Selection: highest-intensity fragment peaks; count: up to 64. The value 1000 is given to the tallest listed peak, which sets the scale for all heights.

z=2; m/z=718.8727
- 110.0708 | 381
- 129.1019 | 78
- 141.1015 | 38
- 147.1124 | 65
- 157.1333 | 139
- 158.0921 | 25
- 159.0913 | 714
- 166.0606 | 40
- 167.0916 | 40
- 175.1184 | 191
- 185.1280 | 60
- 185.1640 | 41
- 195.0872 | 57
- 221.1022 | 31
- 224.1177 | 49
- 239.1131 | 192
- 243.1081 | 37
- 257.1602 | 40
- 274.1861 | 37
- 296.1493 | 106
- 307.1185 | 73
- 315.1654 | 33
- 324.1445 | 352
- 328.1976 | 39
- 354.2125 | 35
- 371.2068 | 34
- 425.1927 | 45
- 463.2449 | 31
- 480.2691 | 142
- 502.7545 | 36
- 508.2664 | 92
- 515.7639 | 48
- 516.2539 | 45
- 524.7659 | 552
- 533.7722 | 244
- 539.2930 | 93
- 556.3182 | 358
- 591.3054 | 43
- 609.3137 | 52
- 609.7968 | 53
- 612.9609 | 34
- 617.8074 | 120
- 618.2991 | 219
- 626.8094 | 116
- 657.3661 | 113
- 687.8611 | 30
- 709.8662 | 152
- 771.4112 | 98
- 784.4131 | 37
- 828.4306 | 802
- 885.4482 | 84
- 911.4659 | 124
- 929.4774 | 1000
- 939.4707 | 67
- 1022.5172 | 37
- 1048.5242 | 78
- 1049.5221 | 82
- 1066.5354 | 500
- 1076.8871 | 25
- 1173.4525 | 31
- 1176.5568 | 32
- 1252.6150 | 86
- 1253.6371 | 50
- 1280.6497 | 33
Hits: {"ALWHTGNTPGQVR": "99%"}
Intensity explained: 85% | Measured neutral mass: 1435.731 Da
Peaks accounted for:
- 110.0708 | 381 (immonium H)
- 129.1019 | 78 (none)
- 141.1015 | 38 (none)
- 147.1124 | 65 (none)
- 157.1333 | 139 (a2)
- 158.0921 | 25 (y1-NH3)
- 159.0913 | 714 (immonium W)
- 166.0606 | 40 (none)
- 167.0916 | 40 (none)
- 175.1184 | 191 (y1)
- 185.1280 | 60 (b2)
- 185.1640 | 41 (none)
- 195.0872 | 57 (none)
- 221.1022 | 31 (HT-H2O internal)
- 224.1177 | 49 (none)
- 239.1131 | 192 (HT internal)
- 243.1081 | 37 (none)
- 257.1602 | 40 (y2-NH3)
- 274.1861 | 37 (y2)
- 296.1493 | 106 (WH-CO internal)
- 307.1185 | 73 (none)
- 315.1654 | 33 (none)
- 324.1445 | 352 (WH internal)
- 328.1976 | 39 (none)
- 354.2125 | 35 (none)
- 371.2068 | 34 (b3)
- 425.1927 | 45 (WHT internal)
- 463.2449 | 31 (none)
- 480.2691 | 142 (a4)
- 502.7545 | 36 (none)
- 508.2664 | 92 (b4)
- 515.7639 | 48 (none)
- 516.2539 | 45 (none)
- 524.7659 | 552 (y10-H2O^2+)
- 533.7722 | 244 (y10^2+)
- 539.2930 | 93 (y5-NH3)
- 556.3182 | 358 (y5)
- 591.3054 | 43 (b5-H2O)
- 609.3137 | 52 (b5)
- 609.7968 | 53 (none)
- 612.9609 | 34 (none)
- 617.8074 | 120 (y11-H2O^2+)
- 618.2991 | 219 (y11-NH3^2+)
- 626.8094 | 116 (y11^2+)
- 657.3661 | 113 (y6)
- 687.8611 | 30 (none)
- 709.8662 | 152 (precursor-H2O^2+)
- 771.4112 | 98 (y7)
- 784.4131 | 37 (none)
- 828.4306 | 802 (y8)
- 885.4482 | 84 (none)
- 911.4659 | 124 (y9-H2O)
- 929.4774 | 1000 (y9)
- 939.4707 | 67 (none)
- 1022.5172 | 37 (none)
- 1048.5242 | 78 (y10-H2O)
- 1049.5221 | 82 (y10-H2O iso1)
- 1066.5354 | 500 (y10)
- 1076.8871 | 25 (none)
- 1173.4525 | 31 (none)
- 1176.5568 | 32 (none)
- 1252.6150 | 86 (y11)
- 1253.6371 | 50 (none)
- 1280.6497 | 33 (none)

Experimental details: In terms of species, the sample is from Homo sapiens. Conditions of this sample: clinical group: histologically normal; time: adult; material: platelets; extract: SDS-PAGE gel protein fractionation; method: gel fractionation, LTQ Orbitrap Elite; fraction: 04. The spectra were recorded with HCD fragmentation.